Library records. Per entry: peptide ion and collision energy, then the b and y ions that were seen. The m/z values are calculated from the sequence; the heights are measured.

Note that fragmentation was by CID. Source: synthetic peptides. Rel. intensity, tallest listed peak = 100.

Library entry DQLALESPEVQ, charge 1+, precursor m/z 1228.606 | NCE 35
357.177:1 [b3]
375.187:1 [y3]
428.214:2 [b4]
472.240:11 [y4]
541.298:4 [b5]
559.272:16 [y5]
670.341:9 [b6]
688.315:3 [y6]
757.373:33 [b7]
801.399:6 [y7]
854.425:2 [b8]
872.436:4 [y8]
983.468:10 [b9]
985.520:4 [y9]
1082.536:100 [b10]
1113.579:4 [y10]

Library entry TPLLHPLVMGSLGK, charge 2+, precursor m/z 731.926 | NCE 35
312.192:8 [b3]
317.218:1 [y3]
346.194:1 [y7²⁺]
386.739:1 [b7²⁺]
404.250:1 [y4]
425.276:10 [b4]
436.274:1 [b8²⁺]
451.262:1 [y9²⁺]
461.272:4 [y5]
501.794:1 [b9²⁺]
519.792:11 [y10²⁺]
530.305:1 [b10²⁺]
562.335:17 [b5]
573.821:1 [b11²⁺]
576.334:6 [y11²⁺]
592.312:8 [y6]
630.363:2 [b12²⁺]
632.876:21 [y12²⁺]
658.873:1 [b13²⁺]
659.388:1 [b6]
681.402:9 [y13²⁺]
691.381:6 [y7]
772.472:2 [b7]
804.465:5 [y8]
871.540:5 [b8]
901.518:100 [y9]
1002.581:4 [b9]
1038.576:61 [y10]
1059.602:1 [b10]
1146.634:3 [b11]
1151.661:14 [y11]
1259.718:4 [b12]
1264.745:4 [y12]
1316.740:4 [b13]

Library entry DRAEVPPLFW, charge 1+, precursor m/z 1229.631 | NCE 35
343.172:1 [b3]
352.166:1 [y2]
465.250:1 [y3]
472.215:15 [b4]
562.302:2 [y4]
571.283:14 [b5]
659.355:45 [y5]
668.336:1 [b6]
758.424:1 [y6]
765.389:1 [b7]
878.473:4 [b8]
887.466:1 [y7]
958.503:1 [y8]
1025.542:19 [b9]
1114.604:100 [y9]

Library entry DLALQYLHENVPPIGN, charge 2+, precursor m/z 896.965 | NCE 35
300.155:1 [b3]
303.166:1 [y3]
400.219:2 [y4]
413.239:1 [b4]
497.272:69 [y5]
541.298:1 [b5]
542.277:1 [b9²⁺]
545.288:1 [y10²⁺]
596.340:1 [y6]
599.299:1 [b10²⁺]
648.833:1 [b11²⁺]
690.849:1 [y12²⁺]
697.359:2 [b12²⁺]
704.361:1 [b6]
710.383:1 [y7]
745.886:3 [b13²⁺]
747.391:1 [y13²⁺]
782.910:1 [y14²⁺]
802.428:48 [b14²⁺]
817.445:2 [b7]
830.938:9 [b15²⁺]
839.426:2 [y8]
839.452:2 [y15²⁺]
954.504:1 [b8]
976.485:2 [y9]
1083.547:1 [b9]
1089.569:1 [y10]
1197.590:2 [b10]
1252.632:1 [y11]
1296.658:100 [b11]
1380.691:1 [y12]
1393.711:1 [b12]
1490.764:1 [b13]
1493.775:1 [y13]
1564.812:1 [y14]
1603.848:1 [b14]
1660.869:1 [b15]

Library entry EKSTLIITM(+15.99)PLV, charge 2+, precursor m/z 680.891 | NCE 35
231.170:3 [y2]
258.145:2 [b2]
328.223:91 [y3]
345.177:3 [b3]
393.242:1 [b7²⁺]
443.766:1 [b8²⁺]
446.225:2 [b4]
475.258:36 [y4]
517.284:2 [b9²⁺]
559.309:22 [b5]
565.810:31 [b10²⁺]
576.306:71 [y5]
616.370:3 [y11²⁺]
622.352:47 [b11²⁺]
672.393:100 [b6]
689.390:59 [y6]
785.477:78 [b7]
802.474:44 [y7]
886.524:20 [b8]
915.558:6 [y8]
1016.606:17 [y9]
1033.560:60 [b9]
1103.638:9 [y10]
1130.613:11 [b10]
1231.733:1 [y11]
1243.697:1 [b11]

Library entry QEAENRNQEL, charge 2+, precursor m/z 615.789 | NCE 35
258.108:5 [b2]
261.145:5 [y2]
329.146:1 [b3]
330.177:3 [y5²⁺]
364.670:1 [b6²⁺]
389.203:7 [y3]
421.691:5 [b7²⁺]
451.720:4 [y7²⁺]
458.188:10 [b4]
487.239:4 [y8²⁺]
503.246:15 [y4]
550.242:100 [b9²⁺]
551.760:1 [y9²⁺]
572.231:9 [b5]
659.347:10 [y5]
728.332:6 [b6]
773.390:18 [y6]
842.375:4 [b7]
902.433:6 [y7]
970.434:7 [b8]
973.470:8 [y8]
1099.476:1 [b9]
1102.512:2 [y9]

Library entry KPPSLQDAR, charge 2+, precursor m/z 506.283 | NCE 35
175.119:1 [y1]
226.155:5 [b2]
245.124:1 [y4²⁺]
246.156:14 [y2]
262.166:1 [b5²⁺]
323.208:1 [b3]
326.195:1 [b6²⁺]
345.182:1 [y6²⁺]
361.183:1 [y3]
393.709:5 [y7²⁺]
410.240:1 [b4]
442.235:100 [y8²⁺]
489.242:2 [y4]
523.324:1 [b5]
602.326:1 [y5]
651.382:1 [b6]
689.358:3 [y6]
766.409:13 [b7]
786.410:25 [y7]
837.446:1 [b8]
883.463:7 [y8]

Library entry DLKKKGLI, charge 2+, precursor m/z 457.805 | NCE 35
132.102:1 [y1]
229.118:8 [b2]
243.158:1 [b4²⁺]
245.186:3 [y2]
302.207:1 [y3]
307.205:3 [b5²⁺]
335.716:29 [b6²⁺]
343.750:100 [y6²⁺]
357.213:2 [b3]
392.258:52 [b7²⁺]
430.302:22 [y4]
485.308:5 [b4]
558.397:73 [y5]
613.403:8 [b5]
670.425:4 [b6]
686.492:56 [y6]
783.509:7 [b7]
799.576:1 [y7]

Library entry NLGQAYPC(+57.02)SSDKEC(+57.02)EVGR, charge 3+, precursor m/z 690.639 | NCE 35
228.134:4 [b2]
232.140:1 [y2]
285.156:3 [b3]
331.209:1 [y3]
375.166:1 [y6²⁺]
413.214:3 [b4]
439.213:2 [y7²⁺]
460.251:1 [y4]
484.251:3 [b5]
540.243:2 [y9²⁺]
583.759:2 [y10²⁺]
620.282:3 [y5]
647.315:8 [b6]
661.296:9 [b12²⁺]
663.774:8 [y11²⁺]
712.301:29 [y12²⁺]
725.817:1 [b13²⁺]
744.367:1 [b7]
749.325:1 [y6]
793.832:34 [y13²⁺]
805.832:1 [b14²⁺]
829.351:28 [y14²⁺]
870.354:1 [b15²⁺]
877.420:2 [y7]
893.380:22 [y15²⁺]
904.398:4 [b8]
919.888:1 [b16²⁺]
921.891:100 [y16²⁺]
948.399:1 [b17²⁺]
978.433:1 [y17²⁺]
991.430:1 [b9]
992.447:1 [y8]
1078.462:1 [b10]
1079.479:1 [y9]
1166.511:1 [y10]
1193.489:1 [b11]
1321.584:1 [b12]
1423.594:1 [y12]

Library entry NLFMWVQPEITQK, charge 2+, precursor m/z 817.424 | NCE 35
228.134:1 [b2]
275.171:1 [y2]
358.203:2 [y6²⁺]
375.203:25 [b3]
376.219:28 [y3]
422.232:1 [y7²⁺]
489.303:6 [y4]
506.243:10 [b4]
564.806:4 [y9²⁺]
618.346:2 [y5]
630.326:3 [y10²⁺]
692.323:28 [b5]
703.860:25 [y11²⁺]
715.398:100 [y6]
760.403:2 [y12²⁺]
791.391:48 [b6]
843.457:52 [y7]
919.449:34 [b7]
942.525:52 [y8]
1016.502:1 [b8]
1128.605:48 [y9]
1145.545:3 [b9]
1258.629:29 [b10]
1259.645:45 [y10]
1359.677:2 [b11]
1406.714:8 [y11]
1487.735:4 [b12]

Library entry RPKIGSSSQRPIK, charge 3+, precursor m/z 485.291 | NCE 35
147.113:5 [y1]
179.128:1 [y3²⁺]
191.632:1 [b3²⁺]
248.174:3 [b4²⁺]
254.161:7 [b2]
257.179:2 [y4²⁺]
260.197:2 [y2]
276.684:2 [b5²⁺]
320.200:2 [b6²⁺]
321.208:2 [y5²⁺]
357.250:10 [y3]
363.716:3 [b7²⁺]
364.724:7 [y6²⁺]
382.256:8 [b3]
407.233:5 [b8²⁺]
408.240:12 [y7²⁺]
451.756:8 [y8²⁺]
471.262:10 [b9²⁺]
495.340:6 [b4]
513.351:7 [y4]
536.809:4 [y10²⁺]
549.312:24 [b10²⁺]
552.362:8 [b5]
597.839:6 [b11²⁺]
639.394:4 [b6]
641.409:24 [y5]
649.383:23 [y12²⁺]
654.381:100 [b12²⁺]
726.426:2 [b7]
728.441:14 [y6]
813.458:1 [b8]
815.473:5 [y7]
902.505:2 [y8]
941.516:2 [b9]
959.527:3 [y9]
1072.611:1 [y10]
1097.617:1 [b10]
1297.759:1 [y12]

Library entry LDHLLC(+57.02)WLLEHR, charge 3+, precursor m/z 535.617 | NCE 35
156.593:2 [y2²⁺]
175.119:5 [y1]
221.114:1 [y3²⁺]
229.118:3 [b2]
240.134:1 [b4²⁺]
277.656:14 [y4²⁺]
312.178:23 [y2]
334.198:9 [y5²⁺]
366.177:8 [b3]
376.692:2 [b6²⁺]
427.238:9 [y6²⁺]
441.220:43 [y3]
469.731:18 [b7²⁺]
479.261:10 [b4]
507.253:24 [y7²⁺]
526.273:31 [b8²⁺]
554.305:100 [y4]
563.795:19 [y8²⁺]
582.815:5 [b9²⁺]
592.345:6 [b5]
620.337:28 [y9²⁺]
647.337:1 [b10²⁺]
667.389:26 [y5]
688.866:41 [y10²⁺]
715.866:6 [b11²⁺]
746.380:16 [y11²⁺]
752.376:13 [b6]
853.468:8 [y6]
938.455:23 [b7]
1013.499:1 [y7]
1051.539:11 [b8]
1126.583:1 [y8]
1164.623:1 [b9]
1239.667:1 [y9]
1293.666:2 [b10]

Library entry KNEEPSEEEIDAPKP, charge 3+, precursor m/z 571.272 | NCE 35
171.113:1 [y3²⁺]
206.631:1 [y4²⁺]
243.145:1 [b2]
244.166:2 [y2]
251.119:1 [b4²⁺]
264.145:1 [y5²⁺]
320.687:2 [y6²⁺]
341.218:8 [y3]
343.161:1 [b6²⁺]
372.188:1 [b3]
385.208:3 [y7²⁺]
407.682:1 [b7²⁺]
412.255:8 [y4]
449.729:3 [y8²⁺]
472.204:4 [b8²⁺]
501.230:7 [b4]
514.251:5 [y9²⁺]
527.282:21 [y5]
536.725:11 [b9²⁺]
557.767:3 [y10²⁺]
593.267:11 [b10²⁺]
598.283:1 [b5]
606.293:4 [y11²⁺]
640.366:7 [y6]
650.781:7 [b11²⁺]
685.315:4 [b6]
686.299:26 [b12²⁺]
734.826:4 [b13²⁺]
735.336:7 [y13²⁺]
769.409:4 [y7]
792.357:5 [y14²⁺]
798.873:100 [b14²⁺]
814.358:2 [b7]
898.452:3 [y8]
943.400:2 [b8]
1027.494:1 [y9]
1072.443:3 [b9]
1114.526:1 [y10]
1185.527:1 [b10]
1211.579:1 [y11]
1300.554:1 [b11]
1371.591:2 [b12]
1469.664:1 [y13]